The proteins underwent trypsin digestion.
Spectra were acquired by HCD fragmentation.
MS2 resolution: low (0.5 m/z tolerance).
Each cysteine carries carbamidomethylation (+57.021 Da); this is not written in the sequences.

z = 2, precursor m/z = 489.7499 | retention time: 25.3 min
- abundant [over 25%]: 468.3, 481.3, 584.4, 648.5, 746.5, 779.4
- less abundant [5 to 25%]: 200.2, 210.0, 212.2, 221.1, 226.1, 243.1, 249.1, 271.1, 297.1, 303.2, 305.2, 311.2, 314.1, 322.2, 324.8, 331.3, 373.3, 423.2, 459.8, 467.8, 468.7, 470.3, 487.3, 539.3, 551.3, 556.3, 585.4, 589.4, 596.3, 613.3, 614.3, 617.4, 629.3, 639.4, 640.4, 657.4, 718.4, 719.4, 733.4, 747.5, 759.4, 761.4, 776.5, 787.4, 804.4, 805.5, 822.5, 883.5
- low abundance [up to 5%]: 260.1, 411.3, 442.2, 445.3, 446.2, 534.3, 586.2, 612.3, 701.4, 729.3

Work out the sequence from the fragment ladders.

Neutral mass 977.485 Da (precursor m/z 489.7499, 2+).

y series from the C-terminal end, starting value H2O + H+ (19.018):
y2 322.2: +303.2 = a gap that could be F + R, or M(+15.99) + R
y3 423.2: +101.0 = T
y4 551.3: +128.1 = K/Q
y5 648.5: +97.2 = P
y6 779.4: +130.9 = M
Whole peptide (MH+) minus the last y ion: 199.1 = a gap that could be A + K/Q

For the b series, read from the N-terminus and start from a proton (1.007):
b(n) 200.2: +199.2 = a gap that could be A + K/Q
b(n) 331.3: +131.1 = M
b(n) 556.3: +225.0 = a gap that could be K/Q + P
b(n) 657.4: +101.1 = T
b(n) 804.4: +147.0 = F
Step from the final b ion to the whole peptide (MH+ - H2O): 156.1 = R

The steps fix [gap 199.2]MP(K/Q)TFR, where a mass stands for residues that they leave open.

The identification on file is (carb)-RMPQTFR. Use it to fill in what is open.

The gap of 199.2 is (carb)-R, calculated 199.107.
Peptide mass: 977.487 Da (calculated).

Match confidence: probable
Annotated peaks: 200.2: b1 | 303.2: a2 | 305.2: y2-NH3 | 314.1: b2-NH3 | 322.2: y2 | 324.8: y5^2+ | 331.3: b2 | 411.3: b3-NH3 | 423.2: y3 | 534.3: y4-NH3 | 539.3: b4-NH3 | 551.3: y4 | 556.3: b4 | 629.3: a5 | 639.4: b5-H2O | 640.4: b5-NH3 | 648.5: y5 | 657.4: b5 | 761.4: y6-H2O | 776.5: a6 | 779.4: y6 | 787.4: b6-NH3 | 804.4: b6